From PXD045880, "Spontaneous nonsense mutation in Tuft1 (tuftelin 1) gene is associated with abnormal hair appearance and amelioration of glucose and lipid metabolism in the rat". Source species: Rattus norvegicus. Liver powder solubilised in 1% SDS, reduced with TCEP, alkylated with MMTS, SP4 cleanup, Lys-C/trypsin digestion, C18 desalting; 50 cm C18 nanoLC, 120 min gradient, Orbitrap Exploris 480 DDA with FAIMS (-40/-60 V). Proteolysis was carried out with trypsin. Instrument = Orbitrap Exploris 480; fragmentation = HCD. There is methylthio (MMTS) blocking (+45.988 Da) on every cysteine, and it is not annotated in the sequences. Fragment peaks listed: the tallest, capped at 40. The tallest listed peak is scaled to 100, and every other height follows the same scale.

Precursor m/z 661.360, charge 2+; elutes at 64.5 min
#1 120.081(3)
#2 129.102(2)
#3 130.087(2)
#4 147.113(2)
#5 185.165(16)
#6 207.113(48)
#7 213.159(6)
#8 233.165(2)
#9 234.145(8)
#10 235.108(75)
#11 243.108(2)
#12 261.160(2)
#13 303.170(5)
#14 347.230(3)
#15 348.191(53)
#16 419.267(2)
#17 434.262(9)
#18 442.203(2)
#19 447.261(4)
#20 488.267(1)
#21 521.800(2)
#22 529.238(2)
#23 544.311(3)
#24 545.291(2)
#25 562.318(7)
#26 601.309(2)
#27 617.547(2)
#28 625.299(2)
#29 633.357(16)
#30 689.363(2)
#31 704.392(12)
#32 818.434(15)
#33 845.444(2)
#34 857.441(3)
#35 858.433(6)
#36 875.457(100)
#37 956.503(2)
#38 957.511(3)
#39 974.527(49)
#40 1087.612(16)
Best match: SFLVGNAAQSLSK (confidence 99%)
Modifications: none | Calculated mass: 1320.7038 Da | Share of listed intensity explained: 96% | Bond coverage: 11 of 12 | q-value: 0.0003
Peak annotations:
- 147.11: y1
- 234.15: y2
- 347.23: y3
- 434.26: y4
- 562.32: y5
- 633.36: y6
- 704.39: y7
- 818.43: y8
- 875.46: y9
- 974.53: y10
- 1087.61: y11
- 544.31: y11 2+
- 235.11: b2
- 348.19: b3
- 447.26: b4
- 689.36: b7
- 129.10: y1-H2O
- 130.09: y1-NH3
- 545.29: y5-NH3
- 857.44: y9-H2O
- 858.43: y9-NH3
- 957.51: y10-NH3
- 207.11: a2
- 419.27: a4
- 185.17: internal-LV-CO
- 213.16: internal-LV
- 233.17: internal-FL-CO
- 243.11: internal-GNA
- 261.16: internal-FL
- 120.08: immonium F